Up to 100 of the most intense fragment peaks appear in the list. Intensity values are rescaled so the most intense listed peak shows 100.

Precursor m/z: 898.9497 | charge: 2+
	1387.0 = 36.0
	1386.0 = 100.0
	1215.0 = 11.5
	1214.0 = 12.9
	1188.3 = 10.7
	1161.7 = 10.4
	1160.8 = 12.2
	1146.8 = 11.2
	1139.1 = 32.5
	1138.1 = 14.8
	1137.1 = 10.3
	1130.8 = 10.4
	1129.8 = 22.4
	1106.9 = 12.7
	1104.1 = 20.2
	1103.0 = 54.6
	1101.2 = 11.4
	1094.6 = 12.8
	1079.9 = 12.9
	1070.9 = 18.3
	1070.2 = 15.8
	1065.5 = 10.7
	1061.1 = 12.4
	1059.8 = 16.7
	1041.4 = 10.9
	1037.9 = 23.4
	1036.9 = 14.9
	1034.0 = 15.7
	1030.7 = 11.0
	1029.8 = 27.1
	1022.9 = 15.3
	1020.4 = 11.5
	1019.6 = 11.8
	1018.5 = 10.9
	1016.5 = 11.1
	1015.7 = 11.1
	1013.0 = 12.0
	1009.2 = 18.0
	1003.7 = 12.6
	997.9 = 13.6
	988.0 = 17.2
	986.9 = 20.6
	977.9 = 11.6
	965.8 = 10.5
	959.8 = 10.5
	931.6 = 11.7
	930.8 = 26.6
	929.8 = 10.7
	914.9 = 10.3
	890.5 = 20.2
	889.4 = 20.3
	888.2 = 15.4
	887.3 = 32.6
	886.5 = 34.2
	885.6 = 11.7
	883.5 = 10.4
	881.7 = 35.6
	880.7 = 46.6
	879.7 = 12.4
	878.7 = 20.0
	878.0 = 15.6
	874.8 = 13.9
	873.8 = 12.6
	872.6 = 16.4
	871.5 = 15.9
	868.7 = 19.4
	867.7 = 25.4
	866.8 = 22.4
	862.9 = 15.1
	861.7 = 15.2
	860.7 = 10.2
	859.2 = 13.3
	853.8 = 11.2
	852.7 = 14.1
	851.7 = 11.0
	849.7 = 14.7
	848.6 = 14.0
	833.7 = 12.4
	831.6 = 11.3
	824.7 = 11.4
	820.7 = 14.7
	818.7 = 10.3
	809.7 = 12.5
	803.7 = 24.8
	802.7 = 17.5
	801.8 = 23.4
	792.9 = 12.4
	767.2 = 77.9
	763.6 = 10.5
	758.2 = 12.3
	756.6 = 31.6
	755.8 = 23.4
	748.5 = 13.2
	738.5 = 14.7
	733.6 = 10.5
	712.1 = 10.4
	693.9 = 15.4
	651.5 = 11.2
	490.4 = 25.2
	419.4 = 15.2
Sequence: TYM[+15.9949]PQMVELLVDSVR, probability 90%; TYMPQM[+15.9949]VELLVDSVR, probability 5%
Localization is not certain.
Molecular formula: C78H129N19O25S2
Calculated monoisotopic mass: 1795.8848 Da
Intensity explained: 21%
Bond coverage: 7 of 14
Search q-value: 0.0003
Precursor neutral mass: 1795.885 Da
Order not shown by the fragments: P4-Q5, L9-R15
Peaks accounted for for the first candidate: y13²⁺ at 767.2, y7 at 801.8, y14²⁺ at 848.6, b7 at 867.7, y8 at 930.8, y8 isotope at 931.6, y9 at 1029.8, y9 isotope at 1030.7, y10 at 1160.8, y10 isotope at 1161.7, y12 at 1386.0, y12 isotope at 1387.0

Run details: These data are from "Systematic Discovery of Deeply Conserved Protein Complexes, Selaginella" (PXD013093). organism=Selaginella moellendorffii. Conditions of this sample: run type: fraction series; material: green tissue; extract: native protein extract, size exclusion chromatography; fraction: SEC fraction 20. Protein digestion was performed with trypsin. Mass spectrometer used: Orbitrap Fusion Lumos. Fragment masses are of low resolution, good to about 0.5 m/z.